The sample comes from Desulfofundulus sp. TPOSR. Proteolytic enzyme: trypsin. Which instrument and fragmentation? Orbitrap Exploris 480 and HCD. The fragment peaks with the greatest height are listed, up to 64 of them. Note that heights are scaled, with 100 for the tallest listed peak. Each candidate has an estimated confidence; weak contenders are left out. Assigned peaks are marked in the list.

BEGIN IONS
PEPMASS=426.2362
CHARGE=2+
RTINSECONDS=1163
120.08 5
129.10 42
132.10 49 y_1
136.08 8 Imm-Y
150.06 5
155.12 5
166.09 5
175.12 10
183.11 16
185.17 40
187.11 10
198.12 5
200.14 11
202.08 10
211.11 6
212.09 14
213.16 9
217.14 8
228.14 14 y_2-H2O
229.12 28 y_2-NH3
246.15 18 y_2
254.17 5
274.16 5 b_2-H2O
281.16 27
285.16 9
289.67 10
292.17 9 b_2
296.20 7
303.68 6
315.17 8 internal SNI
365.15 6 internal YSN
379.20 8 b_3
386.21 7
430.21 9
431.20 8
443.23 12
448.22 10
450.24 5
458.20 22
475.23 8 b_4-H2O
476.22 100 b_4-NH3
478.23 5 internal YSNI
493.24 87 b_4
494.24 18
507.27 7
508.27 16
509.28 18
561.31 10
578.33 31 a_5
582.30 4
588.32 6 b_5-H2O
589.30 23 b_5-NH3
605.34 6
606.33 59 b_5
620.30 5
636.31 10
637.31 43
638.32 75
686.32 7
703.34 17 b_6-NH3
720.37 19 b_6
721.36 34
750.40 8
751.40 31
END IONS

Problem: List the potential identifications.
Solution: KYSNINL
Assignment confidence: 99%

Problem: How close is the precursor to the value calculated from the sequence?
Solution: The error is +3.5 ppm, given a calculated m/z of 426.2347.